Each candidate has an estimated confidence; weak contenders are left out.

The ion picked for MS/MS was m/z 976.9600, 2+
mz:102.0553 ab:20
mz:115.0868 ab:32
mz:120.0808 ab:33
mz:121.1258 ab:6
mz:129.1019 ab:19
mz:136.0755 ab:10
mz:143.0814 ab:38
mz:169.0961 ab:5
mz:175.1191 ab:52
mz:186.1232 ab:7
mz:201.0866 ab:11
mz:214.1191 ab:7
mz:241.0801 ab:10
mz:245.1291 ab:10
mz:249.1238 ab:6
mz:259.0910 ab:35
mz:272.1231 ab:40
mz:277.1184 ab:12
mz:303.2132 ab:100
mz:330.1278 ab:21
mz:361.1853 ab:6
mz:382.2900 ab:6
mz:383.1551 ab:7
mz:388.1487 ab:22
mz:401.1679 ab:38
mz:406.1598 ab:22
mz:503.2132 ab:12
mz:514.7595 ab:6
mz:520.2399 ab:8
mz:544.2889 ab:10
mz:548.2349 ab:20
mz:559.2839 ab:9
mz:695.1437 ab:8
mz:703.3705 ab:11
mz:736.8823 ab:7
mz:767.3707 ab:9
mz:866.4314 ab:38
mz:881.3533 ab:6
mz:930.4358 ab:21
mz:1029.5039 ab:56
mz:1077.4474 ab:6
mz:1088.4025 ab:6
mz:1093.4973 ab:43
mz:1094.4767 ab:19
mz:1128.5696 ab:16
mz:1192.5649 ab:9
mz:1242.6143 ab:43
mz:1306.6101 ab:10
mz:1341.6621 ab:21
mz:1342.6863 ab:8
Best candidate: AAEEFVNVYYTTM[Oxidation]DKR (99%)
Mods: oxidation on M13 | Precursor error: +3.5 ppm | Protein match: NTF2-related export protein 1 (NXT1, Q9UKK6) | Protein positions: 16-31 | Observed mass: 1951.905 Da | Residues the ladder does not order: T11-D14
Peaks accounted for: y1 = 175.1191, y2 = 303.2132, y6 = 767.3707, y7 = 930.4358, y8 = 1093.4973, y9 = 1192.5649, y10 = 1306.6101, b2 = 143.0814, b3 = 272.1231, b4 = 401.1679, b5 = 548.2349, y6-CH4SO = 703.3705, y7-CH4SO = 866.4314, y8-CH4SO = 1029.5039, y9-CH4SO = 1128.5696, y10-CH4SO = 1242.6143, b4-H2O = 383.1551, a2 = 115.0868, a5 = 520.2399, int(VN-CO) = 186.1232, int(AE) = 201.0866, int(VN) = 214.1191, int(EE-H2O) = 241.0801, int(EF-CO) = 249.1238, int(EE) = 259.0910, int(EF) = 277.1184, int(AEE) = 330.1278, int(FVN) = 361.1853, int(EEF-H2O) = 388.1487, int(EEF) = 406.1598, immonium E = 102.0553, immonium F = 120.0808, immonium Y = 136.0755

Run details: Sampled organism(s): Homo sapiens. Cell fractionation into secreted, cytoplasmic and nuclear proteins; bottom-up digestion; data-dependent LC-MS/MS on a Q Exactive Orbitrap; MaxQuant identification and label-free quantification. Recorded for this sample: strain: primary human umbilical vein endothelial cells (HUVEC); material: cells; extract: nuclear protein fraction; treatment: untreated control; method: Q Exactive, data-dependent label-free. Peptides were generated by digestion with trypsin. Fragmentation was done with HCD.